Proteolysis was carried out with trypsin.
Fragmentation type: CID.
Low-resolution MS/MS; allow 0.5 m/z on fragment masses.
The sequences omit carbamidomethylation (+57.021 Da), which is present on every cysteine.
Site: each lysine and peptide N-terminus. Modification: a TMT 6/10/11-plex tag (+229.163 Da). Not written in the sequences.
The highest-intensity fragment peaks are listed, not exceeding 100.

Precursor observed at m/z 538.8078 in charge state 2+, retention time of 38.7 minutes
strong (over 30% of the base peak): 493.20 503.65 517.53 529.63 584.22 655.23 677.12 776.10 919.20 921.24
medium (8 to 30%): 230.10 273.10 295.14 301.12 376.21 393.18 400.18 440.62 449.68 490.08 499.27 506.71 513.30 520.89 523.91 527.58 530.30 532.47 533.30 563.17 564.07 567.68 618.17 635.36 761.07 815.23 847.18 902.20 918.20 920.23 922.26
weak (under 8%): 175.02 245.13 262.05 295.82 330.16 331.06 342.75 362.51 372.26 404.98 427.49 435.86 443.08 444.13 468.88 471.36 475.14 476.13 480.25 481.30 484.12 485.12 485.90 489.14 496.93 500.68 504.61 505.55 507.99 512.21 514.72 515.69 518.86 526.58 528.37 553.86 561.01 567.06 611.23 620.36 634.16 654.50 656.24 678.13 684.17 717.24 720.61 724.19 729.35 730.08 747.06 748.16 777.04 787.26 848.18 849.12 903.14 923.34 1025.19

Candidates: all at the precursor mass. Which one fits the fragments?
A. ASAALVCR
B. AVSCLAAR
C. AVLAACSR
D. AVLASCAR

Option C: AVLAACSR. Matches among the b and y ions: 6 for A, 7 for B, 13 for C and 10 for D.

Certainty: confident, 99%
Fragment assignments:
175.02,y1
262.05,y2
273.10,a1
301.12,b1
372.26,a2
400.18,b2
404.98,y3-NH3
475.14,y4-H2O
476.13,y4-NH3
485.12,a3
493.20,y4
513.30,b3
529.63,p-H2O²⁺
564.07,y5
584.22,b4
655.23,b5
656.24,b5 13C
677.12,y6
678.13,y6 13C
776.10,y7
777.04,y7 13C
815.23,b6
902.20,b7
903.14,b7 13C